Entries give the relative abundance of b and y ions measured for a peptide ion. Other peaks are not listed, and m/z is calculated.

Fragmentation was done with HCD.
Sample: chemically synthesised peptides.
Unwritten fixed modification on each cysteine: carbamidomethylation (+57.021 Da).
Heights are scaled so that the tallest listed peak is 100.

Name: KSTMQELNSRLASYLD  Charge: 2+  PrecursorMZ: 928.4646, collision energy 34
216.13 35 b2
247.13 53 y2
317.18 20 b3
410.19 18 y3
448.22 23 b4
588.30 28 b10^2
680.36 35 b12^2
705.32 28 b6
723.87 63 b13^2
805.40 65 b14^2
818.41 25 b7
837.45 20 y7
861.95 40 b15^2
924.48 40 y8
1038.52 80 y9
1151.61 100 y10
1280.65 78 y11
1408.71 55 y12
1539.75 23 y13

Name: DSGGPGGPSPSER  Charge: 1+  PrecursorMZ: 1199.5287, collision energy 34
175.12 25 y1
304.16 3 y2
414.16 1 b5
488.25 11 y4
528.20 5 b7
672.33 7 y6
729.35 7 y7
786.37 2 y8
883.43 8 y9
940.45 4 y10
997.47 4 y11
1025.42 3 b12
1084.50 100 y12

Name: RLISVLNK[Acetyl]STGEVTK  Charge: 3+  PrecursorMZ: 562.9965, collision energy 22
147.11 7 y1
248.16 8 y2
285.19 1 b5^2
317.67 3 y6^2
341.73 6 b6^2
347.23 3 y3
361.19 3 y7^2
383.28 6 b3
398.76 3 b7^2
446.24 16 y8^2
470.31 6 b4
476.27 3 y4
483.81 100 b8^2
503.26 35 y9^2
527.32 12 b9^2
533.29 23 y5
559.81 19 y10^2
569.38 53 b5
634.34 42 y6
670.88 6 b12^2
682.46 38 b6
709.40 3 y13^2
720.41 5 b13^2
721.37 76 y7
770.94 4 b14^2
796.50 14 b7
891.48 20 y8
966.61 6 b8
1005.52 17 y9
1053.64 1 b9
1118.61 1 y10

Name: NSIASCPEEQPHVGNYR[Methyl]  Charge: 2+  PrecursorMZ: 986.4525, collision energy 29
189.13 5 y1
202.08 20 b2
315.17 30 b3
386.20 18 b4
523.26 40 y4
622.33 14 y5
633.27 4 b6
670.32 34 y11^2
750.34 25 y12^2
759.39 5 y6
793.85 30 y13^2
829.37 30 y14^2
856.44 92 y7
885.92 23 y15^2
929.43 13 y16^2
984.50 18 y8
1113.54 19 y9
1116.46 6 b10
1339.64 100 y11
1449.64 7 b13
1499.67 16 y12
1586.70 17 y13
1657.74 18 y14

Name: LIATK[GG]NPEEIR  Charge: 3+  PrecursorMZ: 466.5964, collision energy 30
175.12 9 y1
227.18 17 b2
288.20 14 y2
298.21 2 b3
322.17 30 y5^2
417.25 17 y3
500.26 12 y7^2
546.29 16 y4
550.79 15 y8^2
586.31 14 y9^2
641.40 2 b5
642.85 4 y10^2
643.34 100 y5
757.38 42 y6
999.52 9 y7
1100.57 2 y8

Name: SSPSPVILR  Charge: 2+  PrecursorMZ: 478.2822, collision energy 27
175.07 14 b2
175.12 2 y1
288.20 1 y2
299.21 45 y5^2
342.72 5 y6^2
359.16 2 b4
391.25 100 y7^2
401.29 4 y3
434.77 3 y8^2
500.36 3 y4
597.41 61 y5
684.44 17 y6
781.49 32 y7

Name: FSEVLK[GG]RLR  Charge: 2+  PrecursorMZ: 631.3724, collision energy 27
175.12 78 y1
235.11 15 b2
288.20 22 y2
364.15 27 b3
449.80 100 y6^2
463.22 18 b4
514.32 28 y7^2
544.32 16 b8^2
576.30 19 b5
974.54 19 b7
1087.63 49 b8

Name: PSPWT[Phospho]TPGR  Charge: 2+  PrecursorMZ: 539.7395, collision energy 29
175.12 3 y1
185.09 19 b2
329.19 13 y3
430.24 16 y4
447.70 100 y7^2
468.22 4 b4
611.25 3 y5
894.39 17 y7
981.42 5 y8

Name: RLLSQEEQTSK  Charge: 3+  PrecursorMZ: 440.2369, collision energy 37
147.11 32 y1
192.14 1 b3^2
234.14 50 y2
270.19 88 b2
335.19 46 y3
383.28 100 b3
463.25 16 y4
470.31 56 b4
592.29 30 y5
598.37 37 b5
721.34 22 y6
727.41 14 b6
856.45 3 b7

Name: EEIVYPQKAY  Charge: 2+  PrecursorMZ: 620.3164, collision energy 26
182.08 18 y1
253.12 8 y2
259.09 65 b2
303.67 3 y5^2
372.18 49 b3
381.21 20 y3
385.20 8 y6^2
471.24 20 b4
491.27 3 y8^2
509.27 4 y4
529.78 2 b9^2
606.32 100 y5
634.31 5 b5
769.39 52 y6
868.46 18 y7
981.54 9 y8
1058.55 5 b9

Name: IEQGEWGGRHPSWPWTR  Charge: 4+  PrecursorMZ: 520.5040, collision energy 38
175.12 51 y1
243.13 20 b2
276.17 12 y2
280.15 17 y4^2
408.21 3 y9^3
462.25 23 y3
465.24 3 y7^2
559.30 100 y4
640.33 7 y10^2
668.84 40 y11^2
745.38 27 y5
761.88 40 y12^2
826.40 9 y13^2
832.41 21 y6
854.91 29 y14^2
929.46 35 y7
1066.52 7 y8